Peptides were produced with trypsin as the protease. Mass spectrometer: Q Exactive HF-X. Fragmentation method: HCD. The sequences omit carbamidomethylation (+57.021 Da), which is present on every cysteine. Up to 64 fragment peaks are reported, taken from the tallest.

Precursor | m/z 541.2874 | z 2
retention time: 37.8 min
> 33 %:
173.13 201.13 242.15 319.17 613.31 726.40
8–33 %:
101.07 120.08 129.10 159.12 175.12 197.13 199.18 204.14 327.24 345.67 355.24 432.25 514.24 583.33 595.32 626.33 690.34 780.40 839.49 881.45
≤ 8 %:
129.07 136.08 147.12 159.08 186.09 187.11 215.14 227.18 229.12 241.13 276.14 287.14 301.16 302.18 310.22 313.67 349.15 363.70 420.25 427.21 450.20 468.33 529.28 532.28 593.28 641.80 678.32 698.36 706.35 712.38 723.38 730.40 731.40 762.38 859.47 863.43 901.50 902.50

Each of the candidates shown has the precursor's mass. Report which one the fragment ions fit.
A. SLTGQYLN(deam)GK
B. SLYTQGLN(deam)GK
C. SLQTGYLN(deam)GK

It's A: SLTGQYLN(deam)GK.

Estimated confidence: 99%
Fragment annotation:
147.12: y1 +K
204.14: y2 +G
319.17: y3 +N(deam)
432.25: y4 +L
595.32: y5 +Y
723.38: y6 +Q
780.40: y7 +G
881.45: y8 +T
201.13: b2 +SL
302.18: b3 +T
129.10: y1-H2O
187.11: y2-NH3
301.16: y3-H2O
706.35: y6-NH3
863.43: y8-H2O
173.13: a2
532.28: precursor-H2O^2
287.14: int. TGQ
349.15: int. GQY
450.20: int. TGQY
101.07: imm Q
136.08: imm Y